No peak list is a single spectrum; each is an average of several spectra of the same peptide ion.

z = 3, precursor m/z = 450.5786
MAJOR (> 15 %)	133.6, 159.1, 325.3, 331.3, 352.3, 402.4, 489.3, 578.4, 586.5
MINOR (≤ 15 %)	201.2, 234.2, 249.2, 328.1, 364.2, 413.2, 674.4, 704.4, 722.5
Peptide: TLHPEWSPAAIK (confidence 0.90)
Modifications: none
Calculated monoisotopic mass: 1348.7139 Da
Backbone bonds with an ion: 5 of 11
Stretches of unproven order: T1-H3, P4-E5, S7-P8, A10-K12
Peak annotations: 331.3 -> y3; 402.4 -> y4; 586.5 -> y6; 352.3 -> b3; 578.4 -> b5; 159.1 -> Imm-W

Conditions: This one is from Zea mays. MS2 fragmentation method: HCD. MS2 resolution: low (0.5 m/z tolerance).